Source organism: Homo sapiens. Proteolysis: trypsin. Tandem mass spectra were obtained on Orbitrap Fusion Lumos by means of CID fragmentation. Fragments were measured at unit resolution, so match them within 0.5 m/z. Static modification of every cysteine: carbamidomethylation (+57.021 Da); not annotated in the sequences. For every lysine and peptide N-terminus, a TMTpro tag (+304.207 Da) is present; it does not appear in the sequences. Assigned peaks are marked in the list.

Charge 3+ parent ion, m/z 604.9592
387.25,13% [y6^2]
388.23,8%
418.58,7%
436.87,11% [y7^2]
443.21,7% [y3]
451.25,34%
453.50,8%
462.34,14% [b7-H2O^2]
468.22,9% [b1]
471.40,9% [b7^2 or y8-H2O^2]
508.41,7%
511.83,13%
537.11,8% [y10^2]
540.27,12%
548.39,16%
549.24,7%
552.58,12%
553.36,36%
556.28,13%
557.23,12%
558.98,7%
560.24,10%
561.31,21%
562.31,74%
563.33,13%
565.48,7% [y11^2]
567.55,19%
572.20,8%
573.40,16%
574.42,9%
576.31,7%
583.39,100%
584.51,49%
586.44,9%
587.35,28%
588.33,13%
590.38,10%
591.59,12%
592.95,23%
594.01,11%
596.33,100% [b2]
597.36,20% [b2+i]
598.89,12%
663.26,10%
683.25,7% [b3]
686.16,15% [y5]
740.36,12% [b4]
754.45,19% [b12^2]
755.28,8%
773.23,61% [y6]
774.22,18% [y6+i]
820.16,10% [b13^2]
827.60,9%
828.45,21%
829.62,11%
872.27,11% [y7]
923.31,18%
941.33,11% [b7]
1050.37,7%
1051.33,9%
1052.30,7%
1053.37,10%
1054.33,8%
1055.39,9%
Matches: {"YQSGGGSVSENHMR": "high, 99%"}
Mods: only the fixed ones
Calculated mass: 1811.8545 Da
Explained intensity: 32%
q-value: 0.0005
Source protein: Cytochrome P450 20A1 (CYP20A1, Q6UW02)
Residues: 110-123
Taxon: Homo sapiens